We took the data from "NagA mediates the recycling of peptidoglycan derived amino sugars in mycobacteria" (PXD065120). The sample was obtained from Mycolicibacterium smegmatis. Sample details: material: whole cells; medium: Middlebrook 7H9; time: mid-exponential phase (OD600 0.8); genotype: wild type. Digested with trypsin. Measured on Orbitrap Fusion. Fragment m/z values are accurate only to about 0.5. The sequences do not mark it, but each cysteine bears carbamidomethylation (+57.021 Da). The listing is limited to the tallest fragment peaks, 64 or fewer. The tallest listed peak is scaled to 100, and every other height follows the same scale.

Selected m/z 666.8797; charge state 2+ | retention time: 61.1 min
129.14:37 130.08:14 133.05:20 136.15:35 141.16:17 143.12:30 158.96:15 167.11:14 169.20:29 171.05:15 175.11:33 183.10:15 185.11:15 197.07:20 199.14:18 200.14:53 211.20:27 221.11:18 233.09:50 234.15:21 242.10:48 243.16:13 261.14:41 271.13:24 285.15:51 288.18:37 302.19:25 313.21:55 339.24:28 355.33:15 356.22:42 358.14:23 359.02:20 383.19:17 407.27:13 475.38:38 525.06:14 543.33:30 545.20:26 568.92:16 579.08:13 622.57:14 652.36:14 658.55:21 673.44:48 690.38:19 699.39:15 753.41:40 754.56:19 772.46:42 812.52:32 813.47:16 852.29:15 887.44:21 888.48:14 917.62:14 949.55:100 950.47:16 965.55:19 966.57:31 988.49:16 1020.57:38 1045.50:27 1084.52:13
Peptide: AAGLAPVTSSAFIK, 0.99
Modifications: none
Intensity explained: 32%
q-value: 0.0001
Precursor neutral mass: 1331.745 Da
Order taken from the database: P6-V7, S9-A11, F12-K14
Peak identities: 407.27 is y3, 652.36 is y6, 753.41 is y7, 949.55 is y9, 475.38 is y9^2, 1020.57 is y10, 143.12 is b2, 200.14 is b3, 313.21 is b4, 129.14 is y1-18, 242.10 is y2-18, 356.22 is a5, 754.56 is y7 13C, 950.47 is y9 13C